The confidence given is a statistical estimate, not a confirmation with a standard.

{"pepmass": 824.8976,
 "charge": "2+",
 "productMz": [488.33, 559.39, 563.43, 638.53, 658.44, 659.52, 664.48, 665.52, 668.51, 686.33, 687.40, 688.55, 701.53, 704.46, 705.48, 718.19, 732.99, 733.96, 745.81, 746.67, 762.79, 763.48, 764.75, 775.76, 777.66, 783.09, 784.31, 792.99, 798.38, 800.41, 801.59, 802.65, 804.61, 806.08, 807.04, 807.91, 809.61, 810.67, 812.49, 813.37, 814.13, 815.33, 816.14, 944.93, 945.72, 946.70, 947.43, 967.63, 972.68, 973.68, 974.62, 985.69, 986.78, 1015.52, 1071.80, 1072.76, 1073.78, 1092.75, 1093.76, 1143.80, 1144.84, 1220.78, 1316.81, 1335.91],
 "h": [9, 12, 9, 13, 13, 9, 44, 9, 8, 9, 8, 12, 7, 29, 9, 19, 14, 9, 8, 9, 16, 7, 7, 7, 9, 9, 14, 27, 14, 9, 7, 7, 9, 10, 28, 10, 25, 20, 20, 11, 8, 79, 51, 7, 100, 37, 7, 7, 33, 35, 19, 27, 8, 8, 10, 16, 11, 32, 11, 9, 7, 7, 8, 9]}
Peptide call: VDVDQM(+15.99)PAITTEWK, 0.99
PTMs: oxidation on M6; Elemental formula: C72H113N17O25S; Monoisotopic mass: 1647.7814 Da; Precursor error: -0.5 ppm; Share of listed intensity explained: 36%
Fragment annotation: y4 (563.43) | y5 (664.48) | y6 (777.66) | y8 (945.72) | y9 (1092.75) | y10 (1220.78) | y11 (1335.91) | y11++ (668.51) | y12++ (718.19) | y13++ (775.76) | b6 (704.46) | b9 (985.69) | b12 (1316.81) | b9-H2O (967.63) | y5 13C (665.52) | b6 13C (705.48) | y8 13C (946.70) | b9 13C (986.78) | y9 13C (1093.76)

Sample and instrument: The sample was taken from Selaginella moellendorffii. Recorded for this sample: run type: fraction series; material: green tissue; extract: native protein extract, size exclusion chromatography; fraction: SEC fraction 26. Protein digestion was performed with trypsin. Acquisition instrument: Orbitrap Fusion Lumos. MS2 resolution: low (0.5 m/z tolerance).